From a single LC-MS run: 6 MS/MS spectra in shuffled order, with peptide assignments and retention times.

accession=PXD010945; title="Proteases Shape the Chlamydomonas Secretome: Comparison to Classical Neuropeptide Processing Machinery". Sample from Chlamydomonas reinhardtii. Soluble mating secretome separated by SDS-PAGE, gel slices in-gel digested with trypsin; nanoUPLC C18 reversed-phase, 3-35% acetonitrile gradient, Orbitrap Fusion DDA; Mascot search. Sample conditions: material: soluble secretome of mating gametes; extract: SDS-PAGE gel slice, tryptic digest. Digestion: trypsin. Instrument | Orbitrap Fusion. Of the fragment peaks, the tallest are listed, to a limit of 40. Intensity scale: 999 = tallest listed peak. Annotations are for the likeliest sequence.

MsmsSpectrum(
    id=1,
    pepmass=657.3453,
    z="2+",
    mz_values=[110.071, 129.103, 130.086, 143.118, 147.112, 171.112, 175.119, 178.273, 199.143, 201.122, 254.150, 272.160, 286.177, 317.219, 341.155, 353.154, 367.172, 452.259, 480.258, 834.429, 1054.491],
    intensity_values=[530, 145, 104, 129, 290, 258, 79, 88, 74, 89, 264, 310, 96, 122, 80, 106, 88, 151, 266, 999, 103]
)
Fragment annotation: 147.112 [y1] | 317.219 [y3] | 834.429 [y8] | 171.112 [b2] | 272.160 [b3] | 480.258 [b5] | 1054.491 [b11] | 129.103 [y1-H2O] | 130.086 [y1-NH3] | 254.150 [b3-H2O] | 143.118 [a2] | 452.259 [a5] | 110.071 [immonium H]
Assignment: VATAHPAFSDGLK
Confidence: 99%
RT (min): 59.4

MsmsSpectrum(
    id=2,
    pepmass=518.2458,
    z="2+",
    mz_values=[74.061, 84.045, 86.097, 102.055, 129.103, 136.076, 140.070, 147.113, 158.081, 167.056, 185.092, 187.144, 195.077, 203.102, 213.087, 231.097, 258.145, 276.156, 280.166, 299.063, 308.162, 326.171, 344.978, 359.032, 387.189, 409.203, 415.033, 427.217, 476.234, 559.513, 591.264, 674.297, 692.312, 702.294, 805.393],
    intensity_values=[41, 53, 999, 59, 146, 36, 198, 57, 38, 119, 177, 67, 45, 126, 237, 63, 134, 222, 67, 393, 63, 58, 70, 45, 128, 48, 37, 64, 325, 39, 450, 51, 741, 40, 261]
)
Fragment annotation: 147.113 [y1] | 276.156 [y2] | 476.234 [y4] | 591.264 [y5] | 692.312 [y6] | 805.393 [y7] | 231.097 [b2] | 129.103 [y1-H2O] | 258.145 [y2-H2O] | 387.189 [y3-H2O] | 674.297 [y6-H2O] | 213.087 [b2-H2O] | 326.171 [b3-H2O] | 427.217 [b4-H2O] | 102.055 [a1] | 203.102 [a2] | 74.061 [immonium T] | 84.045 [immonium E-H2O] | 86.097 [immonium L/I]
Assignment: ETLTDAEEK
Confidence: 99%
RT (min): 30.2

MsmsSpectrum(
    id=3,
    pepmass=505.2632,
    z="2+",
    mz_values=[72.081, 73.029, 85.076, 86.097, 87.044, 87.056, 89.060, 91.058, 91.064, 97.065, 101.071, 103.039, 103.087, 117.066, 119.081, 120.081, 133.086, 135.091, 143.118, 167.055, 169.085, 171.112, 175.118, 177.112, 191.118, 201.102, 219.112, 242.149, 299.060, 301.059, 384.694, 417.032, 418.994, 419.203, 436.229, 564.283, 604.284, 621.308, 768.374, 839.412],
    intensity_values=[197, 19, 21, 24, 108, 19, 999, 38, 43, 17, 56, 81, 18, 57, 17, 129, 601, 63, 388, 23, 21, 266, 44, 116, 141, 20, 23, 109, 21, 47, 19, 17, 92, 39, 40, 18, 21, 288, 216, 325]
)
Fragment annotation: 175.118 [y1] | 436.229 [y3] | 564.283 [y4] | 621.308 [y5] | 768.374 [y6] | 384.694 [y6 2+] | 839.412 [y7] | 171.112 [b2] | 242.149 [b3] | 419.203 [y3-NH3] | 604.284 [y5-NH3] | 143.118 [a2] | 191.118 [internal AF-CO] | 219.112 [internal AF] | 72.081 [immonium V] | 87.056 [immonium N] | 101.071 [immonium Q] | 120.081 [immonium F]
Assignment: AVAFGQNFR
Confidence: 99%
RT (min): 70.9

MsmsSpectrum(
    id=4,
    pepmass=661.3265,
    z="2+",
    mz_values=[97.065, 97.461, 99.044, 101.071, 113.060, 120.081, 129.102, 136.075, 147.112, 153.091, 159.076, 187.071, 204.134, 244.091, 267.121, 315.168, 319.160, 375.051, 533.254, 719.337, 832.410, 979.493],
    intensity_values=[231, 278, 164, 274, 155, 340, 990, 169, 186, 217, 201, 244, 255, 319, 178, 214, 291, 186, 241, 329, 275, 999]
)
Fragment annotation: 147.112 [y1] | 204.134 [y2] | 319.160 [y3] | 533.254 [y5] | 719.337 [y6] | 832.410 [y7] | 979.493 [y8] | 187.071 [b2] | 244.091 [b3] | 129.102 [y1-H2O] | 159.076 [a2] | 120.081 [immonium F]
Assignment: GEGVFLWDVDGK
Confidence: 99%
RT (min): 113.2

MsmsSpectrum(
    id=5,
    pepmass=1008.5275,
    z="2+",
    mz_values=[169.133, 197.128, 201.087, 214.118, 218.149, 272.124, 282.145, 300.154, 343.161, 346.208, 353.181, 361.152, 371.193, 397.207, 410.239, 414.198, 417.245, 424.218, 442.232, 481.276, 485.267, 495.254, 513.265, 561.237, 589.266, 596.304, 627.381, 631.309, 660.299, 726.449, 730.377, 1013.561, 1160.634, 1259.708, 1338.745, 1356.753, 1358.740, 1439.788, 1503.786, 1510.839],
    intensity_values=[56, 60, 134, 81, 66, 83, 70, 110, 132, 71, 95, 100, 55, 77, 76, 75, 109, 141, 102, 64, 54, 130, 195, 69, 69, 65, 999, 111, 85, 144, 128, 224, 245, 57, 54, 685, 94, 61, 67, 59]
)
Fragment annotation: 218.149 [y2] | 346.208 [y3] | 417.245 [y4] | 627.381 [y6] | 726.449 [y7] | 1013.561 [y10] | 1160.634 [y11] | 1259.708 [y12] | 1356.753 [y13] | 1503.786 [y14] | 201.087 [b2] | 300.154 [b3] | 371.193 [b4] | 442.232 [b5] | 513.265 [b6] | 660.299 [b7] | 1338.745 [y13-H2O] | 1439.788 [y14-CH4SO] | 282.145 [b3-H2O] | 353.181 [b4-H2O] | 424.218 [b5-H2O] | 495.254 [b6-H2O] | 596.304 [b7-CH4SO] | 485.267 [a6] | 169.133 [internal PV-CO] | 197.128 [internal PV] | 214.118 [internal AAA] | 361.152 [internal AAAM[+15.9949]] | 410.239 [internal PLAQ] | 481.276 [internal PLAQA] | 631.309 [internal PVFGTE]
Assignment: EAVAAAM[+15.9949]PVFGTEVPLAQAK
Confidence: 99%
RT (min): 98.4

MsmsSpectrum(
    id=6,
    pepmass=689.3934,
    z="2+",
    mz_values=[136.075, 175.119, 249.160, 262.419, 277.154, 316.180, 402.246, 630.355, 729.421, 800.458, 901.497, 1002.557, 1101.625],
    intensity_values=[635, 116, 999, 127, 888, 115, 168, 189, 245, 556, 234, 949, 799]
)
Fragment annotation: 175.119 [y1] | 402.246 [y3] | 630.355 [y5] | 729.421 [y6] | 800.458 [y7] | 1002.557 [y9] | 1101.625 [y10] | 277.154 [b2] | 249.160 [a2] | 136.075 [immonium Y]
Assignment: IYVTTAVVENLR
Confidence: 99%
RT (min): 97.6